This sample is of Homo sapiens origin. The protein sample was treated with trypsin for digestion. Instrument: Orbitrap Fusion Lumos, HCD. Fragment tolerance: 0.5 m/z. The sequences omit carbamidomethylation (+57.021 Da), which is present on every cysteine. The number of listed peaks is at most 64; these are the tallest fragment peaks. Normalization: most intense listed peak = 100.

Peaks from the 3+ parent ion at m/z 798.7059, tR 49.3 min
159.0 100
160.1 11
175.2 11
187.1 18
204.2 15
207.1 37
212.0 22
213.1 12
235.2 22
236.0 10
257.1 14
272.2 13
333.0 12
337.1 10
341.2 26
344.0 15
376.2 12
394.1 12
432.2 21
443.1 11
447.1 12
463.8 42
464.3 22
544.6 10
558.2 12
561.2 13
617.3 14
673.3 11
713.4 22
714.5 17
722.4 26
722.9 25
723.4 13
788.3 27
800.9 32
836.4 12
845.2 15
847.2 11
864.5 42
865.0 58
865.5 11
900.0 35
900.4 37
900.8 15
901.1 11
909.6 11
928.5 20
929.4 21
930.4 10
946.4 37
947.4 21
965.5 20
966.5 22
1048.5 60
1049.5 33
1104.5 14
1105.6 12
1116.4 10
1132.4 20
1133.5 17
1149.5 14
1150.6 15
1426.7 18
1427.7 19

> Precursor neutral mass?
From (m/z − 1.00728) × 3 we get 2393.096 Da.

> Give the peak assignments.
  204.2 y2 +GK
  333.0 y3 +E
  432.2 y4 +V
  561.2 y5 +E
  1048.5 y9
  1149.5 y10 +T
  673.3 b5
  337.1 b5(2+)
  788.3 b6 +D
  946.4 b8 +GT
  1132.4 b9 +W
  722.4 b12(2+) +LTP
  187.1 y2-NH3
  928.5 b8-H2O
  929.4 b8-NH3
  713.4 b12-H2O(2+)
  1104.5 a9
  159.0 imm(W)
  930.4 b8-NH3 13C
  947.4 b8 13C
  1049.5 y9 13C
  1133.5 b9 13C

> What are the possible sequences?
CIRNEDGTWLTPNEFEVEGK
Match probability: 99%

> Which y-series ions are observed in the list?
y2, y3, y4, y5, y9 and y10.

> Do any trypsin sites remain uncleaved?
1, on the C-terminal side of R3.